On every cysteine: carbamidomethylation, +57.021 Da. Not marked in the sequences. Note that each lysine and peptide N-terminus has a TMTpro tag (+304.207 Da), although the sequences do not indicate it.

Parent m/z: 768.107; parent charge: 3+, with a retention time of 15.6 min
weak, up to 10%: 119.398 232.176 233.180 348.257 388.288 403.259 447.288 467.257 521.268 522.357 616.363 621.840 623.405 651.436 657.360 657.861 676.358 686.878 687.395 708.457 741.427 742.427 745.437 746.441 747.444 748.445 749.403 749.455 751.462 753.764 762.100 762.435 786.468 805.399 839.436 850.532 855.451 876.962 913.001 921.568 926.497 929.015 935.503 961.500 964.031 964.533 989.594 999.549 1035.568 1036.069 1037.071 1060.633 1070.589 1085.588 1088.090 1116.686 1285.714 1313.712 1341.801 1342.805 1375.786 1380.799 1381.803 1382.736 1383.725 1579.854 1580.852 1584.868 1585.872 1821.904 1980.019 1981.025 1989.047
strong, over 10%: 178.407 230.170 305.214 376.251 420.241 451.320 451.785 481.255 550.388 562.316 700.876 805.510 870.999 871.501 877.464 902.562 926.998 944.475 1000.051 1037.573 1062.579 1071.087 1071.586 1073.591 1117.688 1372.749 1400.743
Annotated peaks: 451.320 (y1 +K); 550.388 (y2 +V); 651.436 (y3 +T); 708.457 (y4 +G); 805.510 (y5 +P); 403.259 (y5^2+); 902.562 (y6 +P); 451.785 (y6^2+); 989.594 (y7 +S); 1060.633 (y8 +A); 1341.801 (y11 +PLA); 749.455 (y12^2+ +R); 870.999 (y15^2+ +GGE); 964.031 (y17^2+ +AD); 376.251 (b1 +A); 447.288 (b2 +A); 562.316 (b3 +D); 676.358 (b5 +GG); 805.399 (b6 +E); 961.500 (b7 +R); 481.255 (b7^2+); 621.840 (b10^2+ +PLA); 1313.712 (b11 +A); 657.360 (b11^2+); 1400.743 (b12 +S); 700.876 (b12^2+); 749.403 (b13^2+ +P); 876.962 (b16^2+ +PGT); 926.497 (b17^2+ +V); 944.475 (b7-NH3); 521.268 (b8-NH3^2+); 1382.736 (b12-H2O); 1383.725 (b12-NH3); 348.257 (a1); 1285.714 (a11); 1372.749 (a12); 762.100 (precursor-H2O^3+); 762.435 (precursor-NH3^3+); 305.214 (intact tag); 657.861 (b11^2+ isotope); 871.501 (y15^2+ isotope); 877.464 (b16^2+ isotope); 926.998 (b17^2+ isotope); 964.533 (y17^2+ isotope); 1342.805 (y11 isotope)
Leading candidate: AADGGERPLAASPPGTVK (0.99)
Elemental formula: C88[13C]14H170N24[15N]4O31
Share of listed intensity explained: 49%
Backbone bonds with an ion: 14 of 17
Protein: Protein Wiz (WIZ, O95785)
Neutral mass: 2301.299 Da
Order not shown by the fragments: P8-A10

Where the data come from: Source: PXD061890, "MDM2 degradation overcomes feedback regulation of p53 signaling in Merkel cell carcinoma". In terms of species, the sample is from Homo sapiens. The protease used was trypsin. Acquisition: HCD on Orbitrap Fusion Lumos.